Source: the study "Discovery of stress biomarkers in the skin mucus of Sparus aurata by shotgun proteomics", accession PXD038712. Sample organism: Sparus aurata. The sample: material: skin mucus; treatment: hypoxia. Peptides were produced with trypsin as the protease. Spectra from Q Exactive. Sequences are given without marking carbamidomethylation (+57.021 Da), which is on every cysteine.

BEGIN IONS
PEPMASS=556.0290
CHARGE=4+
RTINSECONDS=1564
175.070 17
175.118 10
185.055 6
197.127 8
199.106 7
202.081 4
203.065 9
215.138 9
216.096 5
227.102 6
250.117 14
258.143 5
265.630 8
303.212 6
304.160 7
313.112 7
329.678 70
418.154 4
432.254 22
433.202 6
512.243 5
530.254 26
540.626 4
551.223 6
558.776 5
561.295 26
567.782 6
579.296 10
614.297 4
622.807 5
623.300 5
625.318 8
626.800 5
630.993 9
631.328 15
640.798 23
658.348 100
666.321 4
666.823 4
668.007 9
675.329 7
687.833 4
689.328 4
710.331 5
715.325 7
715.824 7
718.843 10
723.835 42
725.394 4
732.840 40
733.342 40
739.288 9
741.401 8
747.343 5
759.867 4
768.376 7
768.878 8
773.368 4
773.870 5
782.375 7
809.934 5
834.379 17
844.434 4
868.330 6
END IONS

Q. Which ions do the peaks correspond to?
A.
303.212,y2
432.254,y3
561.295,y4
658.348,y5
329.678,y5++
741.401,y13++
809.934,y14++
630.993,y17+++
203.065,b2
418.154,b4
640.798,b12++
689.328,b13++
732.840,b14++
782.375,b15++
185.055,b2-H2O
313.112,b3-H2O
723.835,b14-H2O++
773.368,b15-H2O++
175.070,a2
197.127,internal VP
199.106,internal PE-CO
216.096,internal SQ
227.102,internal PE
512.243,internal PEER
631.328,y17+++ M+1
733.342,b14++ M+1
773.870,b15-H2O++ M+1

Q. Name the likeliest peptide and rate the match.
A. DSQSANHSSRPLPSVPEERK 0.99

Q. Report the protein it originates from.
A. non-specific serine/threonine protein kinase (PAK2, A0A671VCP9), residues 27 to 46.

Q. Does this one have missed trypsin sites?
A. It contains 1, located after R19.

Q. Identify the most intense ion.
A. m/z 658.348 is labelled y5, which refers to the last 5 residues (PEERK), charge 1+.

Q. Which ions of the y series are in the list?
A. y2, y3, y4, y5, y13, y14 and y17.